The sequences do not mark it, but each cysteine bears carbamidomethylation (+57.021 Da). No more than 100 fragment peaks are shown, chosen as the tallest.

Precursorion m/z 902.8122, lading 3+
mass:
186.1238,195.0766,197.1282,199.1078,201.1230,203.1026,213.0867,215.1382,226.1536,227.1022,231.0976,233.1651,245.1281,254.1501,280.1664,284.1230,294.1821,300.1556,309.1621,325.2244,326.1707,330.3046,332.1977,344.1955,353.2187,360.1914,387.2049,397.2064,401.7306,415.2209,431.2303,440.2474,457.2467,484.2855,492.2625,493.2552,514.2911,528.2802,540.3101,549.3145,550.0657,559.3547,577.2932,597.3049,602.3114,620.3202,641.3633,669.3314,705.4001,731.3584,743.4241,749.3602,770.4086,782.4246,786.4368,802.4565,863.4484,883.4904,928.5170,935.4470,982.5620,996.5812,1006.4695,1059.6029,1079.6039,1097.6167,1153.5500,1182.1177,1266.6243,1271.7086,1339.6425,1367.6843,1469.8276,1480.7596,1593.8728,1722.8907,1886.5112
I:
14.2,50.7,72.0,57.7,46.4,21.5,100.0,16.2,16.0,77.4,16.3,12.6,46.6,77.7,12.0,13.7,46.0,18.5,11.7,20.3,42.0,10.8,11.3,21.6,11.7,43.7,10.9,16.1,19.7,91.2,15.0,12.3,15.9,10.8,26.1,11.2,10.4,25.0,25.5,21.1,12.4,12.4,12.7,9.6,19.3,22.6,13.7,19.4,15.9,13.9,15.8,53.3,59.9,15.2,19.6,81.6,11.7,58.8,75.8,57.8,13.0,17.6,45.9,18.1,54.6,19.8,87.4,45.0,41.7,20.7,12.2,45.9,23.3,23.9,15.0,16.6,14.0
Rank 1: ETLPPVYALELLTIFAWEQGCKK - near certain
PTMs: only the fixed ones | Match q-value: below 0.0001 | Protein match: 2'-5'-oligoadenylate synthase 3 (OAS3, Q9Y6K5) | Residues: 221-243 | Species: Homo sapiens | Precursor neutral mass: 2705.415 Da | Order not fixed by the main ion series: E1-T2, P4-L9, G20-K23
Explained peaks: [(203.1026, "a2"), (213.0867, "b2-H2O"), (231.0976, "b2"), (294.1821, "internal PPV"), (326.1707, "b3-H2O"), (332.1977, "internal IFA"), (360.1914, "internal PVY"), (431.2303, "internal PVYA"), (457.2467, "internal PPVY"), (492.2625, "y4"), (528.2802, "internal PPVYA"), (620.3202, "y5"), (641.3633, "internal PPVYAL"), (731.3584, "y6-H2O"), (749.3602, "y6"), (935.4470, "y7"), (1006.4695, "y8"), (1153.5500, "y9"), (1182.1177, "y20(2+)"), (1266.6243, "y10"), (1367.6843, "y11"), (1480.7596, "y12"), (1593.8728, "y13"), (1722.8907, "y14")]

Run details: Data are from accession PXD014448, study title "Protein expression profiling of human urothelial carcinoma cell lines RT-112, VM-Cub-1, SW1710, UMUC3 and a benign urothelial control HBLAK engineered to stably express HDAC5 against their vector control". Source species: Homo sapiens. Experimental condition: strain: RT-112; material: cultured cells; genotype: empty vector control; health: urothelial carcinoma; medium: DMEM GlutaMAX with 10% fetal calf serum. The peptides result from digestion with trypsin. How were the spectra acquired? On Q Exactive, using HCD.